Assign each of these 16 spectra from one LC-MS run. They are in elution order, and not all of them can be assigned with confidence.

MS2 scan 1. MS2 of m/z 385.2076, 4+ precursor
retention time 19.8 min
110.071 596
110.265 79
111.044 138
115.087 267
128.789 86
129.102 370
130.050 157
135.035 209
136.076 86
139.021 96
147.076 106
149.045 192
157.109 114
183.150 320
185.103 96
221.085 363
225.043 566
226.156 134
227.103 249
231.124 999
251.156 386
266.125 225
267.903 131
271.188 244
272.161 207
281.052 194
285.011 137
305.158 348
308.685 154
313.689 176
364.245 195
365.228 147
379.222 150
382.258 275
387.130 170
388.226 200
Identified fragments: no ion series assigned
Matches: no confident match

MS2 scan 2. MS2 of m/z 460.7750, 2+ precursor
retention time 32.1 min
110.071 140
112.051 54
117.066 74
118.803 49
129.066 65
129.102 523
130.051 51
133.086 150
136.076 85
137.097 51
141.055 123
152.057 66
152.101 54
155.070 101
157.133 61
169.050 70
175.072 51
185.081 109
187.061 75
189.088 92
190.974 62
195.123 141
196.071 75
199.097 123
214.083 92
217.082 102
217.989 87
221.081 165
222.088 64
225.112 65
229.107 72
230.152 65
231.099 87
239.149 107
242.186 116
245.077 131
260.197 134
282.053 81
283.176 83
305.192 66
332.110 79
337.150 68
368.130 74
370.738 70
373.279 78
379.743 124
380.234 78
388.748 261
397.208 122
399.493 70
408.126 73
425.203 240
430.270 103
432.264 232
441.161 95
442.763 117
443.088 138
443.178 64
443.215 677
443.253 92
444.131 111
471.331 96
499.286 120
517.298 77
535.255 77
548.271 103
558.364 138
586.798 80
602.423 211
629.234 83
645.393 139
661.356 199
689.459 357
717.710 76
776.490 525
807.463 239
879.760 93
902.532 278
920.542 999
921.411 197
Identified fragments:
117.066 a2
214.083 b3-H2O
242.186 y2-H2O
260.197 y2
373.279 y3
379.743 y7-H2O^2
380.234 y7-NH3^2
388.748 y7^2
430.270 int. STKL
432.264 y8^2
471.331 int. TKLK
548.271 b6
602.423 y5
661.356 b7
689.459 y6
776.490 y7
920.542 precursor
Matches:
1) GSSSTKLKI: 0.95
Formula: C39H73N11O14; Organism: Homo sapiens

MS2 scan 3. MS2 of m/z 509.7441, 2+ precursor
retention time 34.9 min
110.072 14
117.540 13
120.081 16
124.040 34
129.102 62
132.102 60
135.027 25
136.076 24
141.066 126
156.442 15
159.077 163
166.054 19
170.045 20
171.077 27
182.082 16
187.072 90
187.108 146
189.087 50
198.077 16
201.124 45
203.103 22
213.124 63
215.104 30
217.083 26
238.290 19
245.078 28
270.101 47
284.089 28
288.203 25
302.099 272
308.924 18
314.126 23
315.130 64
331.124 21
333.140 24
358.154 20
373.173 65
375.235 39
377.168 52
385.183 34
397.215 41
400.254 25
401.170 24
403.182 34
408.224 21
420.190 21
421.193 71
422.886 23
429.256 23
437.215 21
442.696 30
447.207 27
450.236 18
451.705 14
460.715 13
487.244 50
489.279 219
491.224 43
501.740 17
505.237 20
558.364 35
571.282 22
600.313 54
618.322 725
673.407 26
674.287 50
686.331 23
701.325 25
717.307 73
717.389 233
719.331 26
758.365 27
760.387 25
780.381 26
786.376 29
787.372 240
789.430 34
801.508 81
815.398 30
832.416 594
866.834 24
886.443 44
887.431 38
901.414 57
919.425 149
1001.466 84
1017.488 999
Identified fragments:
132.102 y1
159.077 a2
187.072 b2
284.089 b3-H2O
288.203 y2
302.099 b3
331.124 int. ENS
373.173 a4
375.235 y3
401.170 b4
489.279 y4
600.313 y5-H2O
618.322 y5
717.389 y6
815.398 y7-NH3
832.416 y7
Matches:
1) GEDVENSRL: 0.99
Formula: C40H67N13O18; Organism: Homo sapiens

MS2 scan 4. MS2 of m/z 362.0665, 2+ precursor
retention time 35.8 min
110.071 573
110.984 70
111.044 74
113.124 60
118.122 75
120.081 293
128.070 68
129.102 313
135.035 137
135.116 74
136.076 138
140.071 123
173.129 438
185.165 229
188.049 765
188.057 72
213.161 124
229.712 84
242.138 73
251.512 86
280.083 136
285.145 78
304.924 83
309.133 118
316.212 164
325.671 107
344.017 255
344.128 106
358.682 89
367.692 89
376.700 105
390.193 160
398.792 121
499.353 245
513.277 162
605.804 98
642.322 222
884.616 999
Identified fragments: no ion series assigned
Matches: unassigned

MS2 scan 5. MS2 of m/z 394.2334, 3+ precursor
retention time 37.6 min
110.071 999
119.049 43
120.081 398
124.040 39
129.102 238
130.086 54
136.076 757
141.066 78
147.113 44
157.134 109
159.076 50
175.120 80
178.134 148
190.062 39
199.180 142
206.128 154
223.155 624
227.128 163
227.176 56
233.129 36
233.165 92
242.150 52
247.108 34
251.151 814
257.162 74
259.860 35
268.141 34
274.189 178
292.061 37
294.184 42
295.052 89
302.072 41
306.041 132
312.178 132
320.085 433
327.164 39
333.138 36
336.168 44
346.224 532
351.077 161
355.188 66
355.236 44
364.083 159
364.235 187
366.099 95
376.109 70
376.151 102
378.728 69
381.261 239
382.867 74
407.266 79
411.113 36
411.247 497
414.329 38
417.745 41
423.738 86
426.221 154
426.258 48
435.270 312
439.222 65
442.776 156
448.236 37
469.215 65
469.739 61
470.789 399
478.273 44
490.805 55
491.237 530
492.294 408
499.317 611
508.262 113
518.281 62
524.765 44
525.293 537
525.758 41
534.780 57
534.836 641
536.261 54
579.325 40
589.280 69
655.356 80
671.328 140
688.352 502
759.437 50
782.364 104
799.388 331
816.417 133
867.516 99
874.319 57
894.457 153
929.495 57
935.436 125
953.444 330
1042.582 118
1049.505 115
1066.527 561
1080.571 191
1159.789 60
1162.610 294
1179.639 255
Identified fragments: no ion series assigned
Matches: no reliable match
Part of the spectrum fits: HLLQYNHRV (3+), giving b2 251.151, y2 274.189, b3 364.235, y3 411.247, b4 492.294, y4 525.293, b5 655.356, y5 688.352, y6 816.417, y7 929.495, y8 1042.582

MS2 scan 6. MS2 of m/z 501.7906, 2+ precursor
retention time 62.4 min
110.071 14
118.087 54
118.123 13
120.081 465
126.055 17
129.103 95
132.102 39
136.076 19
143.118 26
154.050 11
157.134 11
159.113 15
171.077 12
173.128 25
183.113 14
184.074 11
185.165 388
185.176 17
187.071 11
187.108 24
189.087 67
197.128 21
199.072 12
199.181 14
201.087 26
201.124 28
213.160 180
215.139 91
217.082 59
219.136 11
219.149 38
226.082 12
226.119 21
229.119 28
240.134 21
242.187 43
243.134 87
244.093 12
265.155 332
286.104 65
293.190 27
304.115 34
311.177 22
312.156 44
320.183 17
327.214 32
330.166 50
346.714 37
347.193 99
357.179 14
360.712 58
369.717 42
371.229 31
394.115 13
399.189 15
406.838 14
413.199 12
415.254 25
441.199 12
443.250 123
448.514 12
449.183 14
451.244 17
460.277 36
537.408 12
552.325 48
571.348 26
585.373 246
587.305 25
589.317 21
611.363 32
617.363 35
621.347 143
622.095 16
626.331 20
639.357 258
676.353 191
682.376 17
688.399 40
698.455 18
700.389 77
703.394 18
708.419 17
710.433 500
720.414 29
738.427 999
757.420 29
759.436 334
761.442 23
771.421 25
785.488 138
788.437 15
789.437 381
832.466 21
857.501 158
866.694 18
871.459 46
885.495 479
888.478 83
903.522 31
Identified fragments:
118.087 y1
120.081 immonium F
143.118 a2
159.113 int. SV-CO
187.108 int. SV
226.119 int. PQ
265.155 y2
311.177 b6-H2O^2
320.183 b6^2
327.214 b3
360.712 b7-H2O^2
369.717 b7^2
443.250 b8^2
552.325 b5
611.363 a6
621.347 b6-H2O
639.357 b6
710.433 a7
720.414 b7-H2O
738.427 b7
832.466 y7
857.501 a8
885.495 b8
Matches:
1) AVRPQSVFV: 0.90
Formula: C46H75N13O12; Organism: Homo sapiens

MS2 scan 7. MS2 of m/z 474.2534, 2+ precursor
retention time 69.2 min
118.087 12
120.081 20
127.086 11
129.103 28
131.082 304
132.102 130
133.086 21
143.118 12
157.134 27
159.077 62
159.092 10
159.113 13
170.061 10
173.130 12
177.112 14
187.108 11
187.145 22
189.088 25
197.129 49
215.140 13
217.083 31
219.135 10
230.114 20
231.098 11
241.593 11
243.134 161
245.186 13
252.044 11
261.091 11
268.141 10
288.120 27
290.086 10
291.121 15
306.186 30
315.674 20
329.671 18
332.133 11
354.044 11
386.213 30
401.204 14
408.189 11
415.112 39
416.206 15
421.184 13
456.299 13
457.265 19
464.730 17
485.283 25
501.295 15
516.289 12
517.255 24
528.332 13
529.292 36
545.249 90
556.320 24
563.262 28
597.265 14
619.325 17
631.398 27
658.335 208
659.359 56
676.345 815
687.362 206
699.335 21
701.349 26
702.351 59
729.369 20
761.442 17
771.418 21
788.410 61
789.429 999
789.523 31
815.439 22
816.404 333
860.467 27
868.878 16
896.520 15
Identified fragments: no ion series assigned
Matches: unknown

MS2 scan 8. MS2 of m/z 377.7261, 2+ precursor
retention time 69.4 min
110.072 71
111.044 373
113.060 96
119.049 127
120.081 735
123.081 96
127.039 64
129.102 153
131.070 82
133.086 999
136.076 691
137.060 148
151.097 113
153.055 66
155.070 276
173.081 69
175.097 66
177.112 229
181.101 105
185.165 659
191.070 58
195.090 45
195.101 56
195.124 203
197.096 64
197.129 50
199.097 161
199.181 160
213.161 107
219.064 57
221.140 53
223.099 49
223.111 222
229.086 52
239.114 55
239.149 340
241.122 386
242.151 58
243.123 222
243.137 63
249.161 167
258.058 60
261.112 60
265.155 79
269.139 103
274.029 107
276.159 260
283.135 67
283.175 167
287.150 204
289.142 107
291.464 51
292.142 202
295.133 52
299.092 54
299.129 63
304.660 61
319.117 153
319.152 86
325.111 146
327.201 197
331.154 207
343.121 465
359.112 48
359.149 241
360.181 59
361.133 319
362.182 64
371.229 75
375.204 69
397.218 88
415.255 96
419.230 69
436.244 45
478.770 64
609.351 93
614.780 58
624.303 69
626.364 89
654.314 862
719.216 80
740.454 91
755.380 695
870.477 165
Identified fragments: no ion series assigned
Matches: no peptide assigned

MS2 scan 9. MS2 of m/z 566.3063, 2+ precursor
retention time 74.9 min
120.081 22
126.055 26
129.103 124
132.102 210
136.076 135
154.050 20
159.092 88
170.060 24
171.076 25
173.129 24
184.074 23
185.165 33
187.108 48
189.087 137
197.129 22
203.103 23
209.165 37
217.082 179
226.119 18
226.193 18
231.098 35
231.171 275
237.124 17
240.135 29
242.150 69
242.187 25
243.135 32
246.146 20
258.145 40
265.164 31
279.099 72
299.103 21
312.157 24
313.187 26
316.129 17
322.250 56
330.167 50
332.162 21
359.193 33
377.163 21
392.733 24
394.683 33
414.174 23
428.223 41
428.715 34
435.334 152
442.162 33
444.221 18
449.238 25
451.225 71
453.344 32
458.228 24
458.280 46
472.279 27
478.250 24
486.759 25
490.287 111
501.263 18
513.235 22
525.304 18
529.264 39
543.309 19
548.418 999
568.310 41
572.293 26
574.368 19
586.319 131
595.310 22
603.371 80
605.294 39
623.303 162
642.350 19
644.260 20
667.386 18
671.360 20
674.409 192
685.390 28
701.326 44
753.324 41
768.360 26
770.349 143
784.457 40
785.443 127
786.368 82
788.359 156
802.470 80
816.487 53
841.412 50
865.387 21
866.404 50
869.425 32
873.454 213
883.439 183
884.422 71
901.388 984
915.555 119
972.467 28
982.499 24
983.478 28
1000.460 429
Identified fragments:
132.102 y1
159.092 immonium W
231.171 y2
316.129 b2
394.683 b6^2
444.221 b3
451.225 b7^2
671.360 y6-NH3
701.326 b5
770.349 b6-H2O
788.359 b6
816.487 y7
883.439 b7-H2O
884.422 b7-NH3
982.499 b8-H2O
983.478 b8-NH3
Matches:
1) WEKQESIVL: 0.98
Formula: C52H82N12O16; Organism: Homo sapiens
Looks chimeric with: KETTYYDVL (2+), giving b2 258.145, b3 359.193, b5 623.303, b6 786.368, b8 1000.460

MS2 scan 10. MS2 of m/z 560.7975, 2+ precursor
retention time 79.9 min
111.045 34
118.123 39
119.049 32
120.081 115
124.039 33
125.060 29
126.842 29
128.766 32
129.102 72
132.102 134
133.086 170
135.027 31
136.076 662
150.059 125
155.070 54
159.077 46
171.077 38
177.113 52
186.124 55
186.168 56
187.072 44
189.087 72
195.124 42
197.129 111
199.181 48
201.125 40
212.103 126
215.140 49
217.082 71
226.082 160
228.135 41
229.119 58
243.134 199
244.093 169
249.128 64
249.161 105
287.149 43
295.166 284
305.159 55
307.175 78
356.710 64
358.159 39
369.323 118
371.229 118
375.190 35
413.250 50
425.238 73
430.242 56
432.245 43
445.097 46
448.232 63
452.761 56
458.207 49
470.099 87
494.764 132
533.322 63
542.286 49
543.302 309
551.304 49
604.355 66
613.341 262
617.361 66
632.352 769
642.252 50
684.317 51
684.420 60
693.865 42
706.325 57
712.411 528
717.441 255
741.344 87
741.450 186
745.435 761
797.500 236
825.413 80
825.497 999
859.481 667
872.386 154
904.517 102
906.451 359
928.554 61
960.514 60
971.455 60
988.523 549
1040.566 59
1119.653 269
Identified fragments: no ion series assigned
Matches: unknown

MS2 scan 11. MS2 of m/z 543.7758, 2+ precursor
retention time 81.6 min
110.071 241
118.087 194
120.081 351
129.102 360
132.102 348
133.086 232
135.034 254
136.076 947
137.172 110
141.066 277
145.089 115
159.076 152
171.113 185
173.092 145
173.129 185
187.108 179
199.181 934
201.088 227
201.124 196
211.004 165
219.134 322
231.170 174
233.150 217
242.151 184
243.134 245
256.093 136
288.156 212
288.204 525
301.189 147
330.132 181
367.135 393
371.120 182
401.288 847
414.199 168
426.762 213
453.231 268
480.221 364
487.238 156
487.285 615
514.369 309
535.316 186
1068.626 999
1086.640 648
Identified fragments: no ion series assigned
Matches: unknown

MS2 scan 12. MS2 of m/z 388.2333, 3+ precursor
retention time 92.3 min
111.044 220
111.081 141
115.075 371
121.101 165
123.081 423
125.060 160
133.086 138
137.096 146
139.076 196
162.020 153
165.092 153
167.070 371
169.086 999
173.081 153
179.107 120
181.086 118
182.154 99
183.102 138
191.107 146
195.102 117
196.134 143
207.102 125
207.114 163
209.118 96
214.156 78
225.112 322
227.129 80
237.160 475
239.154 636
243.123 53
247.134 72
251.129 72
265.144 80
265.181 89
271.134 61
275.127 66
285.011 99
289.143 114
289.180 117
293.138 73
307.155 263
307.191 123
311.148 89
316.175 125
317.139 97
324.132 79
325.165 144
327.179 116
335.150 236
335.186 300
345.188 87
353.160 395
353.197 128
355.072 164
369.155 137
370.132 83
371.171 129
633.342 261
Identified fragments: no ion series assigned
Matches: unknown

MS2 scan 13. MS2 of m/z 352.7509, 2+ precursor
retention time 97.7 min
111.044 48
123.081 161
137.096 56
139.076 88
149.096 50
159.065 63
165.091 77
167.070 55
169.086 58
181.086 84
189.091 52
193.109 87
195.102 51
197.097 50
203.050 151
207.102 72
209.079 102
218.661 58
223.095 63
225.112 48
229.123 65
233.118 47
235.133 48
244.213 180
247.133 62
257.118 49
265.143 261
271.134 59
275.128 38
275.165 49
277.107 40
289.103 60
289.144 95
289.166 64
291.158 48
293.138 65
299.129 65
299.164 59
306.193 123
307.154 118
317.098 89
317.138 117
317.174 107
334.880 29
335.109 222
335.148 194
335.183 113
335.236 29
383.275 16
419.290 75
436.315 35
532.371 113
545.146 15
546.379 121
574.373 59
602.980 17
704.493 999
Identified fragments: no ion series assigned
Matches: not identified

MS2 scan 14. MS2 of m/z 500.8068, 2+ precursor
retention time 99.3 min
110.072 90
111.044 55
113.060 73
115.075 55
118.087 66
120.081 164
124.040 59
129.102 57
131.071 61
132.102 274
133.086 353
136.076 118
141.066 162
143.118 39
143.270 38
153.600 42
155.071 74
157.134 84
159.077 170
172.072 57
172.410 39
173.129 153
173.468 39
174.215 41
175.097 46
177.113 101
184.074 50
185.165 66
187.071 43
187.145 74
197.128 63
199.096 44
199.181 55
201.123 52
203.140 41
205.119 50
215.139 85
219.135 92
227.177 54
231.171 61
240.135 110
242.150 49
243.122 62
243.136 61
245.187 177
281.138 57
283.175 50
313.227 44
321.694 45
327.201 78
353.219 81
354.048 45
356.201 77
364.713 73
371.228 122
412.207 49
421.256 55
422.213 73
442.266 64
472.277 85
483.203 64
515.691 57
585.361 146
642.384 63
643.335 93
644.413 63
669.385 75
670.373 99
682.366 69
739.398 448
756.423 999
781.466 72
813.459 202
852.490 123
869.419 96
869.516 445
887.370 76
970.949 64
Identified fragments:
132.102 y1
227.177 y2-H2O
240.135 b2-H2O
245.187 y2
321.694 b6^2
353.219 b3-H2O
371.228 b3
472.277 b4
585.361 b5
642.384 b6
739.398 b7-NH3
756.423 b7
852.490 b8-NH3
869.516 b8
Matches:
1) KELTLGNLL: 0.95
Formula: C45H81N11O14; Organism: Homo sapiens

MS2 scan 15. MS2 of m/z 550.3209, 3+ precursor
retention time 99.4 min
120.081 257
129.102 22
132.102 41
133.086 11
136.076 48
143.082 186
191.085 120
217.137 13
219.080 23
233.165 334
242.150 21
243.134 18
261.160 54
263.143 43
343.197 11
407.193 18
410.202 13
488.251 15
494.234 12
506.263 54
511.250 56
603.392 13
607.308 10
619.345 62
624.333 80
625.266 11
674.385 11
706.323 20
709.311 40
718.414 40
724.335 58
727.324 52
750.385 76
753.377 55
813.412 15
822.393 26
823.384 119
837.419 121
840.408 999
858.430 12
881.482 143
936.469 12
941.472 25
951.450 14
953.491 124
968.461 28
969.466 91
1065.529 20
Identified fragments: no ion series assigned
Matches: no peptide assigned
Part of the spectrum fits: SMYDKVLML (2+), giving y1 132.102, b2 219.080, y2 263.143, y5 603.392, b5 625.266, y6 718.414, b6 724.335, b7 837.419, y7 881.482, b8 968.461

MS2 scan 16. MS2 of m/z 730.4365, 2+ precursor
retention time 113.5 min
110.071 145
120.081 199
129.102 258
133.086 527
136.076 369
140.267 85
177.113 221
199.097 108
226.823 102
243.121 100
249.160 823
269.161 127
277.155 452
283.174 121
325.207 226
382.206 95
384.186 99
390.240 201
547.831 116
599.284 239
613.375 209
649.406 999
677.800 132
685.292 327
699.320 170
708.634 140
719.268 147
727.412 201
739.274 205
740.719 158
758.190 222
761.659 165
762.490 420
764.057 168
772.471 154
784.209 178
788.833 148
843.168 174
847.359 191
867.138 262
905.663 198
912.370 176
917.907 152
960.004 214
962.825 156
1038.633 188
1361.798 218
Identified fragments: no ion series assigned
Matches: no reliable match

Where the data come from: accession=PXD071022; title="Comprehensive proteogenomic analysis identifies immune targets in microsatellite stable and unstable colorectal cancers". organism=Homo sapiens. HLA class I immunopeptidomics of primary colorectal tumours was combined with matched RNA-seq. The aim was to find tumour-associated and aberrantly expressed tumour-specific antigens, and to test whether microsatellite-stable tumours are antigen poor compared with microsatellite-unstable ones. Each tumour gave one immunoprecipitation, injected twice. Was there a digestion step? No, the peptides were measured without protease treatment. The spectra were recorded on Orbitrap Ascend.